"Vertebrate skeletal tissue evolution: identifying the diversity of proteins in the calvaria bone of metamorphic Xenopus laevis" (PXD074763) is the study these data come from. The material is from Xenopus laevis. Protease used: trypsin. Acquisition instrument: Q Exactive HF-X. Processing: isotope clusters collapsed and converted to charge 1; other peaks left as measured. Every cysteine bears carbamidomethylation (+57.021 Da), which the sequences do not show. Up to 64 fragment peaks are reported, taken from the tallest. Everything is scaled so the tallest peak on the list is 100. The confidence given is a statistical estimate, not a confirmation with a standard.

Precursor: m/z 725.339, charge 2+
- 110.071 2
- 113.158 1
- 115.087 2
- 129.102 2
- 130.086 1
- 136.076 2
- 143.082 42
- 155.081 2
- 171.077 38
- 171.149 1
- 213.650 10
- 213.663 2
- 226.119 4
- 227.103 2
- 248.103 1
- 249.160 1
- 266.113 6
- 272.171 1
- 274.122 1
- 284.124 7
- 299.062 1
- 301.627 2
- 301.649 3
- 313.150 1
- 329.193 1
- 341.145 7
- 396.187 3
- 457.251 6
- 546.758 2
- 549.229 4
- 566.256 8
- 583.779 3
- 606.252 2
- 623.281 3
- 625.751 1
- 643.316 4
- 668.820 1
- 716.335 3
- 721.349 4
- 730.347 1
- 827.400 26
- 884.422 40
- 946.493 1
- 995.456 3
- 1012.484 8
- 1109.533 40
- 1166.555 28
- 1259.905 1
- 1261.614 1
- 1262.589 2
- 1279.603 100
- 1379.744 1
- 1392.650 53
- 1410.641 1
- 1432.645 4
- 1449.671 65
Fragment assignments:
272.17  y2
329.19  y3
457.25  y4
643.32  y6
730.35  y7
827.40  y8
884.42  y9
1012.48  y10
1109.53  y11
1166.56  y12
583.78  y12^2
1279.60  y13
1392.65  y14
171.08  b2
284.12  b3
341.15  b4
566.26  b6
623.28  b7
995.46  y10-NH3
546.76  y11-NH3^2
266.11  b3-H2O
549.23  b6-NH3
606.25  b7-NH3
143.08  a2
313.15  a4
716.34  precursor-H2O^2
1449.67  precursor
155.08  internal GP
226.12  internal PQ
227.10  internal P[Oxidation]P[Oxidation]
396.19  internal P[Oxidation]GPQ
Ranking:
1. GP[Oxidation]P[Oxidation]GPQGPSGEQGPR 90%
Formula: C59H92N20O23
Calculated monoisotopic mass: 1448.6644 Da
Intensity explained: 91%
Backbone bonds with an ion: 12 of 14
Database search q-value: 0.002